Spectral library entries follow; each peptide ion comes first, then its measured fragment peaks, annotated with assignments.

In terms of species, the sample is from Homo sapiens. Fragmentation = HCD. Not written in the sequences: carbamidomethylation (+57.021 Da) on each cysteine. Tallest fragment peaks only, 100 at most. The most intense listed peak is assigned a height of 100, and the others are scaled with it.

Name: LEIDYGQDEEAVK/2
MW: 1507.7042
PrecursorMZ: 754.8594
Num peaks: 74
108.809 2
110.072 5
115.051 10
120.081 8
120.275 2
128.280 2
129.103 22 y1-H2O
130.050 3
130.087 12 y1-NH3
136.076 24 imm. Y
147.113 31 y1
197.128 4
201.123 10 internal ID-CO
215.139 73 a2
216.098 4 internal QD-CO
218.152 3
222.341 2
229.119 8 internal ID
240.097 3
242.150 3
243.108 4
243.134 100 b2
244.093 10 internal QD
245.076 3 internal DE
246.182 8 y2
251.103 3 internal DY-CO
258.108 3
261.118 3
279.096 4 internal DY
307.144 20
317.219 8 y3
340.150 5 internal EID-H2O
345.648 2
353.151 2
355.122 2
358.161 5 internal EID
392.182 4 internal IDY
420.227 13
446.262 5 y4
458.132 4
519.737 5 y9 2+
521.224 4 internal EIDY
531.259 3
549.268 13
575.302 8 y5
576.319 2
593.803 3
620.288 9
624.267 4
658.327 15
660.300 3
678.312 15
690.329 11 y6
714.868 4
749.027 3
779.382 9
791.394 19
792.378 3
818.381 3 y7
862.433 21
875.411 53 y8
887.421 4
944.941 17
975.487 3
995.959 5
1009.453 21
1022.455 12
1038.474 44 y9
1137.486 19
1153.500 50 y10
1248.528 4
1266.578 30 y11
1277.356 3
1395.608 4 y12
Certainty: 0.99

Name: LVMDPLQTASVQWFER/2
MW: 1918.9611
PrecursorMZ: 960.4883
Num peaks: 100
101.072 8 imm. Q
102.055 8 imm. E
104.053 9 imm. M
110.072 22
115.086 4
118.050 4
120.081 51 imm. F
129.103 30
130.065 5
130.086 7
136.076 25
138.056 5
143.118 5
144.082 14
147.113 15
149.177 4
169.098 5
171.113 5
175.119 41 y1
183.113 4
183.149 36 internal PL-CO
185.093 14 internal DP-CO
185.128 5
185.165 79 a2
197.129 9
201.124 9
211.145 27 internal PL
213.087 8 internal DP
213.160 67 b2
214.159 5
215.140 19
217.119 18
219.079 5 internal MD-CO
225.124 9
226.120 5
228.134 8 internal VQ
228.170 5
242.150 8 internal LQ
243.134 7
247.077 8 internal MD
255.950 4
258.110 4
304.161 4 y2
304.808 5
304.843 17
326.173 8 internal DPL
337.187 5
339.204 25 internal PLQ
340.201 4
341.145 4
344.129 5 internal MDP
354.166 4
394.309 8
409.218 5
412.321 16
429.214 5
440.255 5
451.234 9 y3
452.288 4
459.225 9 b4
498.266 4
556.272 4 b5
614.342 4
637.312 16 y4
701.340 4
722.876 4 y12-NH3 2+
731.379 6 y12 2+
765.372 26 y5
795.384 5
830.407 4
859.455 5
860.461 5
864.438 18 y6
911.465 4
951.470 39 y7
1022.511 46 y8
1024.489 6
1068.536 5
1106.544 6 y9-NH3
1123.554 100 y9
1125.550 8
1233.608 6 y10-H2O
1234.595 21 y10-NH3
1251.615 57 y10
1265.584 8
1278.614 6
1305.592 8
1323.622 10
1364.702 17 y11
1378.672 8
1443.755 5 y12-H2O
1445.735 6
1461.753 86 y12
1463.740 18
1520.778 5
1576.760 16 y13
1577.784 16
1587.244 4
1707.796 7 y14
1708.822 6
Certainty: 0.99

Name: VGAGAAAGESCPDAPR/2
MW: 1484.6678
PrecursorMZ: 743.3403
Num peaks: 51
110.072 26
126.452 7
129.103 49 a2
155.081 9
157.097 15 b2
175.119 29 y1
178.688 7
183.113 8
195.113 7
200.104 7 internal AGA
226.119 8
240.134 27
241.080 8
255.143 7 y2-NH3
257.124 36 internal GAGA
268.129 23
272.172 26 y2
300.165 7
311.170 10
328.160 38
328.196 17 a5
343.209 43 y3
354.176 9
356.193 7 b5
382.208 14
399.198 26
409.226 7
427.233 9 b6
470.275 9
539.272 9
555.288 32 b8
567.257 8
601.253 7
621.267 9 y13-NH3 2+
685.330 7
687.376 14
689.801 13
715.317 11 y6
721.306 9
725.360 10
734.323 14
802.352 38 y7
803.342 13
931.387 10 b11
932.408 10
984.468 24
988.417 96 y9
1059.452 100 y10
1130.485 66 y11
1201.525 12 y12
1218.552 13
Certainty: 0.99

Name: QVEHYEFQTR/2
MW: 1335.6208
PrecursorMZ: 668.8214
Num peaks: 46
110.072 10 imm. H
118.241 3
129.103 53
141.023 3
147.112 4
171.300 4
173.615 4
175.119 4 y1
182.130 11
183.114 6
200.140 14 a2
202.860 4
210.124 9 b2-H2O
213.740 4
228.135 6 b2
238.450 5
239.588 5
242.186 8
249.099 6
255.807 5
265.421 4
268.931 5
272.127 7
317.312 5
320.220 5
339.166 8 b3-H2O
357.217 7
383.240 11
449.220 9
477.215 11 b4-NH3
490.670 6
490.734 16 y7 2+
551.297 9 y4
593.483 6
612.871 23
659.816 68 precursor-H2O 2+
660.309 100 precursor-NH3 2+
680.335 25 y5
682.423 12
795.509 28
801.573 7
843.399 50 y6
980.454 31 y7
981.624 10
1096.651 52
1109.509 24 y8
Certainty: 0.99